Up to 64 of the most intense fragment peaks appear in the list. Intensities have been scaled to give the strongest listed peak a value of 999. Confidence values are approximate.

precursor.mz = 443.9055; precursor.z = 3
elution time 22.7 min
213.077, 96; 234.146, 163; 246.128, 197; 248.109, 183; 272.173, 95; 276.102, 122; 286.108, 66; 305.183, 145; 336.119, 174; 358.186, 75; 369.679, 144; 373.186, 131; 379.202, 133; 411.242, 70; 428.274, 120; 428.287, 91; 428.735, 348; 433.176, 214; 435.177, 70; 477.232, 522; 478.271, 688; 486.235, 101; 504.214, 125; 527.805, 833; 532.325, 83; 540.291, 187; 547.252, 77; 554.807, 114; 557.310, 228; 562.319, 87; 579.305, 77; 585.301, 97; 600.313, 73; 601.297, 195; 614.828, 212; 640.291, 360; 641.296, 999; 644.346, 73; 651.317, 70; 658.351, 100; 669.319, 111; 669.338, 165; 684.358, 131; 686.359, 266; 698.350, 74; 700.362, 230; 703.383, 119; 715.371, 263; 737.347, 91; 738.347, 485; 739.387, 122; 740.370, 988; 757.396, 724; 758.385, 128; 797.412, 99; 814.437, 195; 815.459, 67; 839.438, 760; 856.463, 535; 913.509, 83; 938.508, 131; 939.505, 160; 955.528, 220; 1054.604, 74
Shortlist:
1. TC(pam)VVVAEERPR: almost certain, 99%
PTMs: propionamide on C2
Chemical formula: C55H96N18O18S
Theoretical neutral mass: 1328.6871 Da
Precursor error: +5.7 ppm
Backbone bonds with an ion: 8 of 10
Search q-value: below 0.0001
Precursor neutral mass: 1328.695 Da
Residues the ladder does not order: P10-R11
Peak identities: 740.370 [y6-NH3]; 527.805 [y9++]; 839.438 [y7-NH3]; 757.396 [y6]; 478.271 [y8++]; 856.463 [y7]; 428.735 [y7++]; 686.359 [y5]; 955.528 [y8]; 614.828 [y10++]; 540.291 [y4-NH3]; 248.109 [a2]; 669.338 [y5-NH3]; 379.202 [y6++]; 938.508 [y8-NH3]; 276.102 [b2]; 739.387 [y6-H2O]; 428.274 [y3]; 486.235 [internal AEER]; 272.173 [y2]; 1054.604 [y9]; 644.346 [b6]

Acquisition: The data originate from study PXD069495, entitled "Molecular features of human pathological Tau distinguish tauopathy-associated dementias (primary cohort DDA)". The sample was obtained from Homo sapiens. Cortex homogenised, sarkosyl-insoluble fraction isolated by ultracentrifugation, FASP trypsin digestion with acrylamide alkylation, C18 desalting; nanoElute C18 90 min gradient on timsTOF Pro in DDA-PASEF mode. Recorded for this sample: material: cerebral cortex; clinical group: Alzheimer disease; extract: sarkosyl-insoluble fraction. Enzyme used for proteolysis: trypsin. MS/MS acquired on timsTOF Pro.